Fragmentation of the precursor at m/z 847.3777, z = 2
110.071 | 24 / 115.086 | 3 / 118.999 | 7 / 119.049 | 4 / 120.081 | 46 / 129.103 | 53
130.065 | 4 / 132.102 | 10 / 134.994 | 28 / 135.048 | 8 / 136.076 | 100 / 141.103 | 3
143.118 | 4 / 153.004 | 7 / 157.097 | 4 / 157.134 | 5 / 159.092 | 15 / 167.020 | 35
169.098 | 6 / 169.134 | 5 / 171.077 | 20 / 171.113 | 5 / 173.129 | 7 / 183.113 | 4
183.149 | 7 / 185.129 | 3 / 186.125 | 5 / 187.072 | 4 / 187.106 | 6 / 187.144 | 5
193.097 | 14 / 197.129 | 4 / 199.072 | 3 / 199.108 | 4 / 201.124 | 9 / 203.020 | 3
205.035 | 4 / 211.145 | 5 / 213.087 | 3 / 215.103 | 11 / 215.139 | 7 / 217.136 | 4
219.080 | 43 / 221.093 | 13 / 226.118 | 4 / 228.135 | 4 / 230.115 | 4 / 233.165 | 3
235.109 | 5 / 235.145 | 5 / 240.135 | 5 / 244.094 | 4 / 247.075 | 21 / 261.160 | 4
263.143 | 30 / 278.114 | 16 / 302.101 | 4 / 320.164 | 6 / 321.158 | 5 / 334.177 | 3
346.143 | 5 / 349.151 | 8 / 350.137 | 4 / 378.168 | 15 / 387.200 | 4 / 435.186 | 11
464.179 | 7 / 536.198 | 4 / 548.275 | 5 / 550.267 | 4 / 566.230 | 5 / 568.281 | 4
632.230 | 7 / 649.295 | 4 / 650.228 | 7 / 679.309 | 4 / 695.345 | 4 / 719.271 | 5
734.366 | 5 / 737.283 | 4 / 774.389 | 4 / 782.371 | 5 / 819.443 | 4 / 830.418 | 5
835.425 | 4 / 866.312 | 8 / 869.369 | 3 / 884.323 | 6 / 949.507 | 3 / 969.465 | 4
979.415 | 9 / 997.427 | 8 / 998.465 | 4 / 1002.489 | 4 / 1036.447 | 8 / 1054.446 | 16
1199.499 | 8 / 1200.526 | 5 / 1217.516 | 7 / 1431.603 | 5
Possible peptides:
- GGYADGESFLGYVDML [0.99]
PTMs: none | Monoisotopic mass: 1692.7341 Da | Mass error: +4.0 ppm | Explained intensity: 38% | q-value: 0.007 | Source protein: Proteasome subunit beta type-4 (PSMB4, P28070) | Residues: 158-173 | Taxon: Homo sapiens | Order taken from the database: G1-Y3, G6-L10
Peaks accounted for:
F immonium: 120.081
y1+: 132.102
Y immonium: 136.076
internal ADG: 244.094
y2+: 263.143
b3+: 278.114
internal DGE: 302.101
internal GYV: 320.164
a4+: 321.158
internal LGY: 334.177
internal VDM: 346.143
b4+: 349.151
internal YAD: 350.137
y3+: 378.168
internal GYVD: 435.186
b5+: 464.179
b7-H2O+: 632.230
y6-H2O+: 679.309
b8-H2O+: 719.271
b10-H2O+: 979.415
b10+: 997.427
b11-H2O+: 1036.447
b11+: 1054.446
b12-H2O+: 1199.499
b12+: 1217.516
b14+: 1431.603

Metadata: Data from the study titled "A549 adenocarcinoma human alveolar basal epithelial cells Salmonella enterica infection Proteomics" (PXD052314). Species in the dataset: Escherichia coli and Homo sapiens. The study asks whether proteasome-derived peptides act as antimicrobial defense peptides and how proteasome composition changes during bacterial infection. A549 lung epithelial cells were infected with Salmonella enterica for 1 or 4 hours in triplicate and analysed by whole-cell shotgun proteomics, peptidomics of proteasome-derived peptides (MAPP) and proteasome pull-down proteomics. Sample details: strain: A549; material: cells. No enzymatic digestion preceded the measurement of these peptides. The fragmentation method was HCD, and the measurements were made on Orbitrap Exploris 480.